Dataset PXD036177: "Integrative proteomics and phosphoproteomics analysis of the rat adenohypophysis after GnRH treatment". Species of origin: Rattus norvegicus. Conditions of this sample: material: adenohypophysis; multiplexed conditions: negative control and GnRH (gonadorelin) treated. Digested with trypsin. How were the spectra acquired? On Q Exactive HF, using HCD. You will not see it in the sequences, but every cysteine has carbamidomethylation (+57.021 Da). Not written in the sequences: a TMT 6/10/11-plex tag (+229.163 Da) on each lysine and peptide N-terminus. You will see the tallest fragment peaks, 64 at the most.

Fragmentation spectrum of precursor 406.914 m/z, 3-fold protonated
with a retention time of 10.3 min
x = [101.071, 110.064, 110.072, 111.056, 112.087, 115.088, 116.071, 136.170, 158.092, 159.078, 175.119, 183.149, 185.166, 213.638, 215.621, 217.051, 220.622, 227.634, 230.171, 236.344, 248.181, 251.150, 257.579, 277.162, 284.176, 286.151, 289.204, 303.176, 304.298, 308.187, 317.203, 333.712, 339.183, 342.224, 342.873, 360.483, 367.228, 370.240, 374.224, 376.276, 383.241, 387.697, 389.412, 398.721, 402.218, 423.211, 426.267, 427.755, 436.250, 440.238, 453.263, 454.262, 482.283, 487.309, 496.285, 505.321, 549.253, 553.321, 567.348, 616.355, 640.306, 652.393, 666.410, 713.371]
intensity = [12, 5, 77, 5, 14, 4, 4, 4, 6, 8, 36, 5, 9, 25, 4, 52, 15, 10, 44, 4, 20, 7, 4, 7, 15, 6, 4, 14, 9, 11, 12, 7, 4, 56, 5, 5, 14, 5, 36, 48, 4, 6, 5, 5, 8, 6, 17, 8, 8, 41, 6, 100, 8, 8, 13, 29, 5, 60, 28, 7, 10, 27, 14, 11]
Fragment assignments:
| m/z | ion |
|---|---|
| 175.119 | y1 |
| 303.176 | y2 |
| 440.238 | y3 |
| 220.622 | y3 2+ |
| 553.321 | y4 |
| 277.162 | y4 2+ |
| 652.393 | y5 |
| 383.241 | y6 2+ |
| 317.203 | b1 |
| 454.262 | b2 |
| 227.634 | b2 2+ |
| 567.348 | b3 |
| 284.176 | b3 2+ |
| 666.410 | b4 |
| 333.712 | b4 2+ |
| 158.092 | y1-NH3 |
| 286.151 | y2-NH3 |
| 423.211 | y3-NH3 |
| 436.250 | b2-H2O |
| 289.204 | a1 |
| 426.267 | a2 |
| 251.150 | int(HL) |
| 101.071 | immonium Q |
| 110.072 | immonium H |
| 112.087 | immonium R-NH3 |
| 230.171 | whole tag |
Matches:
#1 SHLVIHQR 99%
Modifications: only the fixed ones | Chemical formula: C51[13C]4H92N17[15N]O13 | Theoretical neutral mass: 1217.7196 Da | Matched intensity: 55% | Bond coverage: 7 of 7 | Measured neutral mass: 1217.720 Da | Residues the ladder does not order: none